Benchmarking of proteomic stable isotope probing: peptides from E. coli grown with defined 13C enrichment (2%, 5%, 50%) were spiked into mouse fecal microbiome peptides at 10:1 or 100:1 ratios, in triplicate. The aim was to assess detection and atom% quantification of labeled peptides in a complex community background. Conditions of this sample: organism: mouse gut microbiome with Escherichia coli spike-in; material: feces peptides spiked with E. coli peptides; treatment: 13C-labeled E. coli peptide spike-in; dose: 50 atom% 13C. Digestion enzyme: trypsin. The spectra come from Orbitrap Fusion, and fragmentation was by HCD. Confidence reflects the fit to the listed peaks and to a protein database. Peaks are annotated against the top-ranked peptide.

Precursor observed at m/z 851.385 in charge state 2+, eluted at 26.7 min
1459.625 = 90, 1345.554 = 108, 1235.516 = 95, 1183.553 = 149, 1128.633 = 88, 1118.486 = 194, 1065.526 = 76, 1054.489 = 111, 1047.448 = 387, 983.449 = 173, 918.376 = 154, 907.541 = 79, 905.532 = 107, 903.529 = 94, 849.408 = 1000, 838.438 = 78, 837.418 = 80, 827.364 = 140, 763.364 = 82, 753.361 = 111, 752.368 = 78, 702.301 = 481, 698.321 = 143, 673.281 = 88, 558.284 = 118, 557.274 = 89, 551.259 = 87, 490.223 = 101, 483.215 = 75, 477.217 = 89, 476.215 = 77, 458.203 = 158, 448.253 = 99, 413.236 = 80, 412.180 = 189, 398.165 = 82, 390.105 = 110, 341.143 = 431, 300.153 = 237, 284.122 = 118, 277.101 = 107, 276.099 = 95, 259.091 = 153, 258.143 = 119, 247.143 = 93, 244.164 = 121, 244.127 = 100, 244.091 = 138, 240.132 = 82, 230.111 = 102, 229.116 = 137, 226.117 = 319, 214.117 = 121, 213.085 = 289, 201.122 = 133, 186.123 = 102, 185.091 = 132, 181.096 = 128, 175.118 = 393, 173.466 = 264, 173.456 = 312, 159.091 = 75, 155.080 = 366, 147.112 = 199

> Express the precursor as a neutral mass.
Applying (m/z − 1.00728) × 2 yields 1700.755 Da.

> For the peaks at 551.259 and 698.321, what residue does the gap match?
Here the gap is 147.062, a match for phenylalanine (F) with its residue mass of 147.068.

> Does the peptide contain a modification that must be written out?
Yes. Mods: oxidation on M12.

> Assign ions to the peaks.
b2-H2O: 155.080
y1: 175.118
b3-H2O: 226.117
b3: 244.127
int. APD: 284.122
int. PDQ: 341.143
int. APDQ: 412.180
y4: 551.259
y5: 698.321
y6-CH4SO: 763.364
y6: 827.364
y8-CH4SO: 983.449
y8: 1047.448
y9-CH4SO: 1054.489
y9: 1118.486

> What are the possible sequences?
ATAPDQAGYEFM[Oxidation]QTR, 0.99

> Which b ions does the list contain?
b3.

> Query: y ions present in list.
y1, y4, y5, y6, y8 and y9.

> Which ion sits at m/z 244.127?
m/z 244.127 is assigned as b3, that is, the first 3 residues (ATA), charge 1+.